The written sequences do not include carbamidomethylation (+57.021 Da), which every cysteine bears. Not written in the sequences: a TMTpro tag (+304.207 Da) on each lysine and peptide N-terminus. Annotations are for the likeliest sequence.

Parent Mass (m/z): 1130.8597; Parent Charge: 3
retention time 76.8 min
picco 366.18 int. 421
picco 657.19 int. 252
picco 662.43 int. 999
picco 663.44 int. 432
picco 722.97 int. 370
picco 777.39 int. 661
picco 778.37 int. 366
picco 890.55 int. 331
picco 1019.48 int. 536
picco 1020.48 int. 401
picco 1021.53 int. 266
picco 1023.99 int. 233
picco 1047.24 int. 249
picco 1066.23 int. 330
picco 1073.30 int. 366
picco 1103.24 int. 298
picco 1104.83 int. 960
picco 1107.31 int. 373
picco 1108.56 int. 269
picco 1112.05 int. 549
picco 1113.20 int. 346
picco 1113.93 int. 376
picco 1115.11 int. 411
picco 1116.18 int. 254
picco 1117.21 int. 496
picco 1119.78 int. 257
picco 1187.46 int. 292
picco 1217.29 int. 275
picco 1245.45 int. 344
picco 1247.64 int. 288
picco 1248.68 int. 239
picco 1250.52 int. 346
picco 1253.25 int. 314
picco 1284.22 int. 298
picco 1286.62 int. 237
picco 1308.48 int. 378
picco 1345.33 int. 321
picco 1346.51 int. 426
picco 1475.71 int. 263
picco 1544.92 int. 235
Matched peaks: y3 662.43, y4 777.39, y6 1019.48, y3 isotope 663.44, y9 1346.51, y6 isotope 1020.48, y4 isotope 778.37, y5 890.55, b8 1345.33, b6 1103.24, y8 1247.64, y8 isotope 1248.68
Proposed peptides: {"EES(+79.97)EDELEETNGSNPVDIEIDPNK": "moderate", "EESEDELEETNGS(+79.97)NPVDIEIDPNK": "very weak"}
Neutral mass: 3389.557 Da

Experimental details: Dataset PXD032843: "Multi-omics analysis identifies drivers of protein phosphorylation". The sample was prepared from Mus musculus. Digest: trypsin. Fragmentation: CID. The fragment scans are low resolution (about ±0.5 m/z).